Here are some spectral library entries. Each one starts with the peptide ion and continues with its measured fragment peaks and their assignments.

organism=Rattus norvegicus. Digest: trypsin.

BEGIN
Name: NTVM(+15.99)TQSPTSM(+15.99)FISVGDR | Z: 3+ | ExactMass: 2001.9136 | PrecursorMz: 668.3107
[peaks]
101.071 / 51 immonium Q; 110.072 / 15; 116.071 / 8; 120.081 / 53 immonium F; 129.066 / 12; 129.103 / 12 int(VG-CO)
136.076 / 12; 143.082 / 12; 149.045 / 8; 151.054 / 9; 153.066 / 11; 154.050 / 7
157.098 / 8 int(VG); 158.093 / 15 y1-NH3; 166.086 / 18; 167.056 / 31; 171.077 / 15; 171.113 / 12
173.129 / 15 int(TV-CO); 175.119 / 55 y1; 188.103 / 23 a2; 198.088 / 33 b2-H2O; 199.071 / 8 b2-NH3; 201.123 / 11 int(TV)
212.103 / 7 int(TQ-H2O); 216.098 / 36 b2; 225.043 / 22; 230.113 / 7 int(TQ); 233.165 / 7; 235.075 / 10 int(SM(+15.99))
239.095 / 19; 244.129 / 10 int(SVG); 249.091 / 8 int(M(+15.99)T); 250.119 / 10; 268.129 / 8; 270.146 / 8
285.010 / 17; 285.119 / 14; 286.010 / 7; 297.156 / 16 b3-H2O; 299.062 / 10; 303.130 / 8
315.166 / 11 b3; 330.140 / 11 y3-NH3; 341.017 / 9; 347.168 / 20 y3; 355.070 / 13; 359.029 / 100
361.026 / 23; 372.152 / 25; 377.149 / 8 int(M(+15.99)TQ); 390.162 / 14; 429.089 / 7; 446.236 / 16 y4
462.202 / 10 b4; 464.181 / 7 int(M(+15.99)TQS); 485.237 / 8; 533.268 / 90 y5; 646.352 / 44 y6; 793.421 / 43 y7
876.456 / 11 y8-CH4SO; 963.489 / 15 y9-CH4SO; 1064.539 / 8 y10-CH4SO; 1161.590 / 8 y11-CH4SO
END
Conf.: 99%

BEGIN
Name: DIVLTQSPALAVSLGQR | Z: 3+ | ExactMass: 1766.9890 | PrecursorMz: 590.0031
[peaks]
101.071 / 9 immonium Q; 110.071 / 13; 112.087 / 3 immonium R-NH3; 115.086 / 3; 116.070 / 4; 119.081 / 5
120.081 / 11; 129.102 / 4; 130.086 / 3; 141.102 / 9 int(PA-CO); 143.118 / 8 int(AV-CO); 155.081 / 5
156.101 / 7; 157.133 / 7 int(AL-CO); 158.092 / 4 y1-NH3; 159.091 / 6; 169.097 / 12 int(PA); 171.076 / 4
171.112 / 3 int(AV); 173.128 / 8; 175.118 / 17 y1; 183.112 / 4; 185.092 / 3 int(SP); 185.128 / 4 int(AL)
185.164 / 8 int(IV-CO); 186.087 / 7 int(GQ); 187.107 / 3 int(VS); 187.143 / 3 int(LT-CO); 197.128 / 4 int(LT-H2O); 198.087 / 3 int(QS-H2O)
201.123 / 100 a2; 213.159 / 7 int(IV); 215.138 / 5 int(LT); 216.097 / 3 int(QS); 225.109 / 3; 226.118 / 8
229.118 / 64 b2; 230.112 / 10 int(TQ); 240.134 / 3; 256.128 / 7 int(SPA); 282.180 / 8 int(PAL); 296.195 / 3
303.177 / 3 y2; 317.144 / 6 int(TQS); 325.185 / 3; 326.145 / 7; 328.186 / 28 b3; 343.171 / 6 y3-NH3
353.217 / 6 int(PALA); 360.198 / 27 y3; 440.250 / 3; 441.271 / 4 b4; 456.255 / 3 y4-NH3; 473.282 / 17 y4
560.313 / 53 y5; 659.381 / 28 y6; 730.418 / 29 y7; 739.393 / 3 b7-H2O; 757.409 / 3 b7; 795.325 / 5
843.501 / 12 y8; 914.538 / 6 y9; 1011.591 / 20 y10; 1098.623 / 11 y11
END
Conf.: 99%

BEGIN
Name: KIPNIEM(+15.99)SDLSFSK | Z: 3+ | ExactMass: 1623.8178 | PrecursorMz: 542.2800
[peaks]
101.072 / 10; 102.056 / 23 immonium E; 110.072 / 11; 114.067 / 12; 115.087 / 4; 120.081 / 17 immonium F
125.071 / 3; 127.087 / 5; 129.103 / 100 y1-H2O; 130.050 / 4; 130.087 / 8 y1-NH3; 136.076 / 12
143.118 / 4; 145.061 / 3; 147.113 / 11 y1; 159.092 / 4; 167.082 / 7; 175.119 / 12
183.113 / 7; 184.109 / 6; 195.077 / 4; 197.165 / 8; 200.140 / 6; 201.124 / 11
207.113 / 5; 211.108 / 4; 212.103 / 46; 213.087 / 5; 216.135 / 6 y2-H2O; 224.176 / 3 b2-H2O
228.134 / 7; 229.119 / 5; 232.141 / 5; 234.145 / 18 y2; 235.108 / 4; 242.187 / 7 b2
243.134 / 3; 255.065 / 3; 259.074 / 5; 280.166 / 5; 312.166 / 4; 325.187 / 20 int(IPN)
329.194 / 19; 339.166 / 13 int(NIE-H2O); 357.177 / 9 int(NIE); 367.129 / 9; 379.151 / 4; 381.214 / 9 y3
385.172 / 3; 436.256 / 6 b4-NH3; 439.242 / 3; 440.225 / 4; 453.283 / 9 b4; 454.229 / 7 int(PNIE)
457.252 / 10; 468.246 / 16 y4; 470.262 / 3; 538.370 / 5 a5; 556.320 / 13; 566.368 / 5 b5
581.331 / 10 y5; 696.357 / 5 y6; 783.388 / 11 y7; 866.425 / 4 y8-CH4SO
END
Conf.: 99%

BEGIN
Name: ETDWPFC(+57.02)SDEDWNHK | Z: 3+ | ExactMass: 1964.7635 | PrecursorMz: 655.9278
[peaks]
102.055 / 9 a1; 110.071 / 42 immonium H; 120.081 / 36 immonium F; 129.102 / 6 y1-H2O; 130.065 / 11; 130.086 / 3 y1-NH3
132.081 / 13; 133.043 / 10 immonium C(cam); 140.070 / 20; 143.045 / 5; 147.113 / 4 y1; 156.077 / 4
157.061 / 3; 158.081 / 8; 159.091 / 100 immonium W; 165.102 / 7; 167.081 / 5; 170.060 / 8
175.119 / 2; 185.092 / 13; 187.086 / 10; 195.076 / 23; 203.102 / 6 a2; 213.087 / 7 b2-H2O
217.082 / 2 int(TD); 217.133 / 45 int(PF-CO); 245.128 / 16 int(PF); 251.150 / 3; 252.109 / 4 int(NH); 256.108 / 3
266.161 / 6 y2-H2O; 274.118 / 12 int(DW-CO); 284.102 / 6; 284.171 / 11 y2; 302.113 / 7 int(DW); 308.106 / 3 int(FC(+57.02))
310.102 / 4; 328.113 / 5 b3-H2O; 346.124 / 4 b3; 363.096 / 3 int(C(+57.02)SD); 377.164 / 3; 381.187 / 4 y3-NH3
398.214 / 6 y3; 405.158 / 7 int(PFC(+57.02)); 486.197 / 15; 514.193 / 3 b4-H2O; 567.266 / 3 y4-NH3; 584.293 / 8 y4
595.730 / 3 y9 2+; 596.232 / 3 y9 2+ isotope; 607.217 / 3 int(PFC(+57.02)SD); 662.325 / 14; 699.318 / 4 y5; 717.789 / 4 y11 2+
777.350 / 2; 828.360 / 5 y6; 851.285 / 2; 943.390 / 4 y7; 1013.399 / 3 y8-NH3; 1030.420 / 11 y8
1173.429 / 5 y9-NH3; 1190.451 / 8 y9; 1337.519 / 4 y10; 1338.522 / 4 y10 isotope
END
Conf.: 99%